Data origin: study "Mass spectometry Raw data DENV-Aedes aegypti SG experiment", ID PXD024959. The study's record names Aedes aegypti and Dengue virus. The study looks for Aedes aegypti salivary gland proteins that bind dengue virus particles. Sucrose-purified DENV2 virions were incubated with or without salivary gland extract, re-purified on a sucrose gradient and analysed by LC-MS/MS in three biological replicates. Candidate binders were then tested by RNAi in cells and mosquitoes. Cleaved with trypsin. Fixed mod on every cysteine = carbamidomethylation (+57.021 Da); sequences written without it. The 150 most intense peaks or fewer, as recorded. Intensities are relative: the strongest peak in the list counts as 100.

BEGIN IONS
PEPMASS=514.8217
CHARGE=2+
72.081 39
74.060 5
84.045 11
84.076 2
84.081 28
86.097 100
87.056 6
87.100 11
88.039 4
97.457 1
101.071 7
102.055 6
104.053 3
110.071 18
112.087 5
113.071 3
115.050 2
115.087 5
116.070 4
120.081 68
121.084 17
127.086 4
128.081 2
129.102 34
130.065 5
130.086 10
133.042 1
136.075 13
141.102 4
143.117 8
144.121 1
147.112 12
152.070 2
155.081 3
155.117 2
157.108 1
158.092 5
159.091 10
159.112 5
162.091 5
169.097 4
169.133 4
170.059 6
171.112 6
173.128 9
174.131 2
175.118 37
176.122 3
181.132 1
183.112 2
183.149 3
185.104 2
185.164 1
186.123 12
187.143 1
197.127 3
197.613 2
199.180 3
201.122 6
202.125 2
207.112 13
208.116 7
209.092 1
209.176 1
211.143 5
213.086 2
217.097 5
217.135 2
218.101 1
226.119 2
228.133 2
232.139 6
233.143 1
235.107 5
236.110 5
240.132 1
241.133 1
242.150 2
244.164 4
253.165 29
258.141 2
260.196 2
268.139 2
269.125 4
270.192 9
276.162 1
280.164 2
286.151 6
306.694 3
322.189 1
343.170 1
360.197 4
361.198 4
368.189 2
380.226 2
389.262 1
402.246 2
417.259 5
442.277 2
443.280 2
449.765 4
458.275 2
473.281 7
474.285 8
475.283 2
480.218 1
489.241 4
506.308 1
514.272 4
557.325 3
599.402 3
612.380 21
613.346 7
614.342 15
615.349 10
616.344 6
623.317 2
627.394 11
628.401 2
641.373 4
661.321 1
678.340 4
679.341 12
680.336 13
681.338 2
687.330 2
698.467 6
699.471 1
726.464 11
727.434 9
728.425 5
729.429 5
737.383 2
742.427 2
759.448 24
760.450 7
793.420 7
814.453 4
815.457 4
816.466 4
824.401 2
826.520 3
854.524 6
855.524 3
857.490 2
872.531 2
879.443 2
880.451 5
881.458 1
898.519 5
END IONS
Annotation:
175.12	y1 +R
402.25	y3 +VQ
612.38	y5 +PL
306.69	y5++
759.45	y6 +F
380.23	y6++
458.28	y7++ +R
270.19	b2 +IR
417.26	b3 +F
627.39	b5 +PL
726.46	b6 +V
854.52	b7 +Q
157.11	y1-H2O
158.09	y1-NH3
286.15	y2-NH3
742.43	y6-NH3
898.52	y7-NH3
449.77	y7-NH3++
253.17	b2-NH3
389.26	a3
599.40	a5
698.47	a6
506.31	p-NH3++
183.15	internal PL-CO
211.14	internal PL
228.13	internal VQ
72.08	imm(V)
84.05	imm(Q-NH3)
86.10	imm(L/I)
101.07	imm(Q)
112.09	imm(R-NH3)
120.08	imm(F)
87.10	imm(L/I) M+1
121.08	imm(F) M+1
176.12	y1 M+1
628.40	b5 M+1
699.47	a6 M+1
760.45	y6 M+1
855.52	b7 M+1
Best hit: IRFPLVQR, strong
Chemical formula: C48H81N15O10; Error: -0.2 ppm; Cleavages seen: 6 of 7; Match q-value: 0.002; From protein: 60S ribosomal protein L18a (AaeL_AAEL006785, A0A1S4FEM4); Residues: 150-157; Order taken from the database: P4-L5